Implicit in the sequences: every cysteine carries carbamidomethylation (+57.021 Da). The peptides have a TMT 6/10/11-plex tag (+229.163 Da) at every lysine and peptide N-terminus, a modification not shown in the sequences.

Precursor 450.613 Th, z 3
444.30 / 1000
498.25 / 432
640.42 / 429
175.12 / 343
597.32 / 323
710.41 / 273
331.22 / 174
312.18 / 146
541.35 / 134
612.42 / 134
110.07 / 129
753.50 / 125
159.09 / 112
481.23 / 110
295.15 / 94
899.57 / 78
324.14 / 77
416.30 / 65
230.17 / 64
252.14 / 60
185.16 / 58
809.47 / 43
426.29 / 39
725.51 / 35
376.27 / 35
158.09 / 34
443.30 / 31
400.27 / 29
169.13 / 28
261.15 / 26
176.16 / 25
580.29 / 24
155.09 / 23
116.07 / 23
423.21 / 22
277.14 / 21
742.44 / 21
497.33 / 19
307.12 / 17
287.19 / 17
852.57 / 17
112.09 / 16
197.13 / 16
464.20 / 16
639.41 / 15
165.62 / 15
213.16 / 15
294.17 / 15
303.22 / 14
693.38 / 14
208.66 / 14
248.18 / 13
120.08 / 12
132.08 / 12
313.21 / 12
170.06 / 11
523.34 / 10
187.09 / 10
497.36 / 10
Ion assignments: 175.12 is y1 +R | 312.18 is y2 +H | 498.25 is y3 +W | 597.32 is y4 +V | 710.41 is y5 +L | 809.47 is y6 +V | 331.22 is b1 +T | 444.30 is b2 +L | 541.35 is b3 +P | 640.42 is b4 +V | 753.50 is b5 +L | 852.57 is b6 +V | 158.09 is y1-NH3 | 294.17 is y2-H2O | 295.15 is y2-NH3 | 481.23 is y3-NH3 | 580.29 is y4-NH3 | 693.38 is y5-NH3 | 426.29 is b2-H2O | 523.34 is b3-H2O | 303.22 is a1 | 416.30 is a2 | 612.42 is a4 | 725.51 is a5 | 169.13 is PV-CO internal | 185.16 is VL-CO internal | 197.13 is PV internal | 213.16 is VL internal | 324.14 is WH internal | 423.21 is VWH internal | 110.07 is immonium H | 112.09 is immonium R-NH3 | 159.09 is immonium W | 230.17 is intact tag
Top candidate: TLPVLVWHR (very strong, 99%)
Modifications: only the fixed ones; Calculated monoisotopic mass: 1348.8182 Da; Intensity explained: 89%; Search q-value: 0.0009; Taxon: Nematostella vectensis; Precursor neutral mass: 1348.817 Da; Order not shown by the fragments: none

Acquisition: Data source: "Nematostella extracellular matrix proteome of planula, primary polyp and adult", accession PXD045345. Species sampled: Nematostella vectensis. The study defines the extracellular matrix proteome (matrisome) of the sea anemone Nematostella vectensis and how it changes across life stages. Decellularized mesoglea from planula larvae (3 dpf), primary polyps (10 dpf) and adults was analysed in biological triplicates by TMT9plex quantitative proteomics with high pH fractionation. Conditions of this sample: material: decellularized mesoglea (extracellular matrix). Peptides were produced with trypsin as the protease. What were the spectra measured on? Q Exactive.